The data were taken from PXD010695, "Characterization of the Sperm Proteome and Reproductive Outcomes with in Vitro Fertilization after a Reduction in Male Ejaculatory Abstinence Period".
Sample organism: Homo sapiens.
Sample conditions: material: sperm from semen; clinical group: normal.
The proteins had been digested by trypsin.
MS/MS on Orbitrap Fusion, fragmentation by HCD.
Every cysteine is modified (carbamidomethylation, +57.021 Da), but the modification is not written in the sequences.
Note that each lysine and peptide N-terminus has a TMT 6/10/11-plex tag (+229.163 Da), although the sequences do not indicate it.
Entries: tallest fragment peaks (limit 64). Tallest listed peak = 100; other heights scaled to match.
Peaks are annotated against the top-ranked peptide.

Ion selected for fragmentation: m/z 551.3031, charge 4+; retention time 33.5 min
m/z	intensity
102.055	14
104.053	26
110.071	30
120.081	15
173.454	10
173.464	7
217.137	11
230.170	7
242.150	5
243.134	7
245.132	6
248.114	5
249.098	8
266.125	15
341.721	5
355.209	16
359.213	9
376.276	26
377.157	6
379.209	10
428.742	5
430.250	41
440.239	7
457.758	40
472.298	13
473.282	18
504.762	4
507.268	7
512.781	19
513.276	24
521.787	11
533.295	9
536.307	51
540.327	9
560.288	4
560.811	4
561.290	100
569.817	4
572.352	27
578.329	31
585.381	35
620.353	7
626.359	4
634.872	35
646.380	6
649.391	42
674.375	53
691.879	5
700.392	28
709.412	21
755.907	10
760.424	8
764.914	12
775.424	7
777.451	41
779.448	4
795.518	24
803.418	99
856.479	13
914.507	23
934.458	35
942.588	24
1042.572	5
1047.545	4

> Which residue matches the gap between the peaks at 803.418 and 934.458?
That is a gap of 131.040, so it matches methionine (M) (residue mass 131.040).

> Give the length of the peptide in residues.
The peptide is 14 residues long.

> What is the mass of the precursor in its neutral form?
Using (m/z − 1.00728) × 4, the mass is 2201.183 Da.

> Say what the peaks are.
376.276 y1, 536.307 y2, 649.391 y3, 777.451 y4, 914.507 y5, 457.758 y5++, 1042.572 y6, 521.787 y6++, 578.329 y7++, 634.872 y8++, 700.392 y9++, 764.914 y10++, 359.213 b1, 430.250 b2, 561.290 b3, 674.375 b4, 803.418 b5, 934.458 b6, 1047.545 b7, 760.424 y4-NH3, 513.276 y6-NH3++, 569.817 y7-NH3++, 626.359 y8-NH3++, 691.879 y9-NH3++, 755.907 y10-H2O++, 533.295 a3, 646.380 a4, 775.424 a5, 217.137 internal-ML-CO, 242.150 internal-LQ, 243.134 internal-LE, 245.132 internal-ML, 266.125 internal-QH, 379.209 internal-LQH, 507.268 internal-LQHQ, 102.055 imm E, 104.053 imm M, 110.071 imm H, 230.170 cleaved tag

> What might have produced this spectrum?
EAMLEMLLQHQICK
Assignment confidence: 99%

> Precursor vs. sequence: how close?
The m/z calculates to 551.3017, so the error is +2.6 ppm.